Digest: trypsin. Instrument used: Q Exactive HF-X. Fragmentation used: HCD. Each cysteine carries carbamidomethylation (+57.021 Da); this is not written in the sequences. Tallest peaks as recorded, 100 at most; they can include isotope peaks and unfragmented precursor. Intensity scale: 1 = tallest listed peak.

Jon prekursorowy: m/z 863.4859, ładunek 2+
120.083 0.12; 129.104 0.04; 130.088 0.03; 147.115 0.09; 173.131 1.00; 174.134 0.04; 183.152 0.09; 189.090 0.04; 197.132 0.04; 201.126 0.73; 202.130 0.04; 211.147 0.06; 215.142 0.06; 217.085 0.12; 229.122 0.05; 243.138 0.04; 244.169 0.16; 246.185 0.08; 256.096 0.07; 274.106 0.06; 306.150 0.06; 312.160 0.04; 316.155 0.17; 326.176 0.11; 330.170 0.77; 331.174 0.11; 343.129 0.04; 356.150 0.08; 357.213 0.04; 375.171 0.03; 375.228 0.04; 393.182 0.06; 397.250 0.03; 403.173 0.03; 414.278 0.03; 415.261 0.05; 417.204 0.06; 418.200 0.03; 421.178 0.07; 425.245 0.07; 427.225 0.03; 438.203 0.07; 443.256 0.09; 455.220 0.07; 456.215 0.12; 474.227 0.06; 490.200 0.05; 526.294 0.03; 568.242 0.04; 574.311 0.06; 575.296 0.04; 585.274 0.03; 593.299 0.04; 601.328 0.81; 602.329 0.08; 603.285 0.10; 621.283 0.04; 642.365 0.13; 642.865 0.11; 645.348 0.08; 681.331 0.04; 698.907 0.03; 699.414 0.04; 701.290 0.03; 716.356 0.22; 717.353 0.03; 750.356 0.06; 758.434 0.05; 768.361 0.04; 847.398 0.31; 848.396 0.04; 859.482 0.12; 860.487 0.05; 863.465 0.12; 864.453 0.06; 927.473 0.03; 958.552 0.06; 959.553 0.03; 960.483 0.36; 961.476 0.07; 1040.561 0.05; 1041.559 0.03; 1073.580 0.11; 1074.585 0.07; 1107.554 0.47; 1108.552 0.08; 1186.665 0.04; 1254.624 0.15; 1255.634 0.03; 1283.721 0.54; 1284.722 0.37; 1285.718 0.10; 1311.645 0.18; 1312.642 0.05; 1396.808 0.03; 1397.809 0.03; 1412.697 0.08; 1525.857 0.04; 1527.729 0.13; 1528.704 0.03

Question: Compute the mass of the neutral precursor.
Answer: With 1.00728 as the proton mass, (m/z − 1.00728) × 2 = 1724.957 Da.

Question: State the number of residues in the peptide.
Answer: Length: 16 residues.

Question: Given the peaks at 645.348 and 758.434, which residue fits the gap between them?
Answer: gap=113.086; residue=leucine or isoleucine (L/I); residue mass=113.084

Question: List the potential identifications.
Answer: {"TVELPIDVTLACGLPK": 0.99}

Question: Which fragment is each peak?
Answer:
129.104 → y1-18
130.088 → y1-17
147.115 → y1
173.131 → a2
174.134 → a2 isotope
183.152 → LP-28 internal
197.132 → TL-18 internal
201.126 → b2
202.130 → b2 isotope
211.147 → LP internal
215.142 → TL internal
229.122 → VE internal
243.138 → EL internal
244.169 → y2
312.160 → b3-18
326.176 → PID internal
330.170 → b3
331.174 → b3 isotope
397.250 → y4-17
414.278 → y4
415.261 → a4
425.245 → b4-18
443.256 → b4
526.294 → PIDVT internal
574.311 → y5
642.365 → y12^2+
642.865 → y12^2+ isotope
645.348 → y6
698.907 → y13^2+
699.414 → y13^2+ isotope
758.434 → y7
859.482 → y8
860.487 → y8 isotope
958.552 → y9
959.553 → y9 isotope
1073.580 → y10
1074.585 → y10 isotope
1186.665 → y11
1283.721 → y12
1284.722 → y12 isotope
1285.718 → y12 2nd isotope
1396.808 → y13
1397.809 → y13 isotope
1525.857 → y14
Probable co-eluting peptide: SIDTGFFLMDPEEVK, charge 2, m/z 864.43; its peaks: y2 246.185, b3 316.155, y3 375.228, b4 417.204, b5 474.227, y5 601.328, y6 716.356, y7 847.398, y8 960.483, y9 1107.554, y10 1254.624, y11 1311.645, y12 1412.697, y13 1527.729